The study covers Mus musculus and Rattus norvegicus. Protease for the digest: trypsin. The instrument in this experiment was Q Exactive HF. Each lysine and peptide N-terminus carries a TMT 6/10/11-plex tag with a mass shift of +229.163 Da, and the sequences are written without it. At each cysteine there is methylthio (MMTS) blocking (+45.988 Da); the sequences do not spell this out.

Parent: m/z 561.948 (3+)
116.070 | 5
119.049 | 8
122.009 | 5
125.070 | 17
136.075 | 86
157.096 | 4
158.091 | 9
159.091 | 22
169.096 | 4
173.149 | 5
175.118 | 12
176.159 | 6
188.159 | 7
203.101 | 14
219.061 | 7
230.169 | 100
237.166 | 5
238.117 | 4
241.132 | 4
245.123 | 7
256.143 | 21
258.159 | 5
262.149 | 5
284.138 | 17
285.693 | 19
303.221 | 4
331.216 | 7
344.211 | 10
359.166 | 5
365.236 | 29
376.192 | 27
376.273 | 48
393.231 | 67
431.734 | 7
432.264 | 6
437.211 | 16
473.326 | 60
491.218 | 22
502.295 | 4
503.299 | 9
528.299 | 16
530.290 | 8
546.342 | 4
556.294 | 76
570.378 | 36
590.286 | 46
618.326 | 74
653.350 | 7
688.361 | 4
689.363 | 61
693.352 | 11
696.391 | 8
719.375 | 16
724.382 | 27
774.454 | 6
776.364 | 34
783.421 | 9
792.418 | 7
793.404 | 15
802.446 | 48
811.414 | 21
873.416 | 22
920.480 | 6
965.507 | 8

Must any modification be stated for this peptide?
The answer is no.

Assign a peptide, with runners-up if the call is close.
YYPASPWVDNSR, 0.99

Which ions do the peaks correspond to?
ion	m/z
y1	175.118
y2	262.149
y3	376.192
y4	491.218
y5	590.286
y6	776.364
y7	873.416
y7²⁺	437.211
b1	393.231
b2	556.294
b3	653.350
b4	724.382
b5	811.414
y1-NH3	158.091
y2-NH3	245.123
y3-NH3	359.166
b5-H2O	793.404
a1	365.236
a2	528.299
a4	696.391
a5	783.421
int PA	169.096
int PW-CO	256.143
int PW	284.138
immonium Y	136.075
immonium W	159.091
cleaved tag	230.169

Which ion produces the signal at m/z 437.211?
m/z 437.211 is labelled y7²⁺, which refers to the last 7 residues (PWVDNSR), charge 2+.

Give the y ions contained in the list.
y1, y2, y3, y4, y5, y6 and y7.

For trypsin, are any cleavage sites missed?
The peptide contains none.

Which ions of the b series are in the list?
b1, b2, b3, b4 and b5.